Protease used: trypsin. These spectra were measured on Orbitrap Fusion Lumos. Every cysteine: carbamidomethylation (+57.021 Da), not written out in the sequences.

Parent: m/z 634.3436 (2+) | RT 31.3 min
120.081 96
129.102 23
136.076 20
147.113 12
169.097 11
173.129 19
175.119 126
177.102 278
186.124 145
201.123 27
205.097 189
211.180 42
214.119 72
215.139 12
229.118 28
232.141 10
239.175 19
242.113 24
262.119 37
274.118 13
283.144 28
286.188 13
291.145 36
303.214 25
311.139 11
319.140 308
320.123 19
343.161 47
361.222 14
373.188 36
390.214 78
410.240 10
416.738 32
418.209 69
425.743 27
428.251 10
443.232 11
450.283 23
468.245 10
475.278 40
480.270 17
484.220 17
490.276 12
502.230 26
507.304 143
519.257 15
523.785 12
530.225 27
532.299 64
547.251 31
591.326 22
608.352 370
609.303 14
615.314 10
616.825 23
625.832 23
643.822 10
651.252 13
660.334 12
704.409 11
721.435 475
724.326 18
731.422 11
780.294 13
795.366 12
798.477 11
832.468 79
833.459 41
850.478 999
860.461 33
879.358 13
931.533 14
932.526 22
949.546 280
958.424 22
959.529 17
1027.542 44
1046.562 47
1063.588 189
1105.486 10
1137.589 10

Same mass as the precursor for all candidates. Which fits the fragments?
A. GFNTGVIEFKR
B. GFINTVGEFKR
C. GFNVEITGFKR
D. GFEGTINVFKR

Option C, GFNVEITGFKR. How many b and y ions does each candidate match? 9 for A, 6 for B, 18 for C and 6 for D.

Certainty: almost certain
Ion assignments: 120.081: imm(F) | 175.119: y1+ | 177.102: a2+ | 186.124: internal NV-CO | 201.123: internal VE-CO | 205.097: b2+ | 214.119: internal NV | 215.139: internal IT | 229.118: internal VE | 262.119: internal FN | 286.188: y2-NH3+ | 291.145: a3+ | 303.214: y2+ | 319.140: b3+ | 343.161: internal NVE | 361.222: y6++ | 390.214: a4+ | 416.738: y7-H2O++ | 418.209: b4+ | 425.743: y7++ | 450.283: y3+ | 475.278: y8++ | 490.276: y4-NH3+ | 507.304: y4+ | 519.257: a5+ | 523.785: y9-NH3++ | 530.225: b5-NH3+ | 532.299: y9++ | 547.251: b5+ | 591.326: y5-NH3+ | 608.352: y5+ | 625.832: precursor-NH3++ | 660.334: b6+ | 704.409: y6-NH3+ | 721.435: y6+ | 832.468: y7-H2O+ | 833.459: y7-NH3+ | 850.478: y7+ | 931.533: y8-H2O+ | 932.526: y8-NH3+ | 949.546: y8+ | 1046.562: y9-NH3+ | 1063.588: y9+